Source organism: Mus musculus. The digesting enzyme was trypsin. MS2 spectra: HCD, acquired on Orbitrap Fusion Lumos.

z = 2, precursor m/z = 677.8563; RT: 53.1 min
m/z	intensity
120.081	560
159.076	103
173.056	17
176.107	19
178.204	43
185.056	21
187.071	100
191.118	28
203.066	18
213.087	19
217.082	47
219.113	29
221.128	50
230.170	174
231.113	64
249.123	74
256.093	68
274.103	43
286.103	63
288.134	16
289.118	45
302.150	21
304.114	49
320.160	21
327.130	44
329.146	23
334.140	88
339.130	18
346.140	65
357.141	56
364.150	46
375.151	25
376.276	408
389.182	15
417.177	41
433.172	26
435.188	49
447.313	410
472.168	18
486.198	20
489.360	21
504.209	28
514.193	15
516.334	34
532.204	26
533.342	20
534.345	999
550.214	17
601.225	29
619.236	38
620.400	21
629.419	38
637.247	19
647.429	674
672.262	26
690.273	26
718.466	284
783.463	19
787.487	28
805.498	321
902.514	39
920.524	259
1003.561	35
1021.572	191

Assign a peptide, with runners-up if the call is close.
DAFTDSALSAK[TMT6plex]
Confidence: 0.99

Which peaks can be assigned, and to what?
imm(F) at 120.08, a2 at 159.08, DS-H2O internal at 185.06, b2 at 187.07, AF-CO internal at 191.12, DS internal at 203.07, TD internal at 217.08, AF internal at 219.11, FT-CO internal at 221.13, cleaved tag at 230.17, FT-H2O internal at 231.11, FT internal at 249.12, DSA-H2O internal at 256.09, DSA internal at 274.10, TDS-H2O internal at 286.10, AFT-H2O internal at 302.15, TDS internal at 304.11, AFT internal at 320.16, b3 at 334.14, FTD-H2O internal at 346.14, FTD internal at 364.15, TDSA internal at 375.15, y1 at 376.28, b4-H2O at 417.18, b4 at 435.19, y2 at 447.31, y3-H2O at 516.33, b5-H2O at 532.20, y3 at 534.35, b5 at 550.21, b6-H2O at 619.24, y4-H2O at 629.42, b6 at 637.25, y4 at 647.43, b7-H2O at 690.27, y5 at 718.47, y6-H2O at 787.49, y6 at 805.50, y7-H2O at 902.51, y7 at 920.52, y8-H2O at 1003.56, y8 at 1021.57

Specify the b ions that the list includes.
b2, b3, b4, b5 and b6.

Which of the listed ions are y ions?
y1, y2, y3, y4, y5, y6, y7 and y8.

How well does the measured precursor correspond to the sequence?
Taking 677.8562 as the calculated m/z, the error equals +0.1 ppm.

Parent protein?
Ataxin-2 (Atxn2, O70305), residues 321 to 331.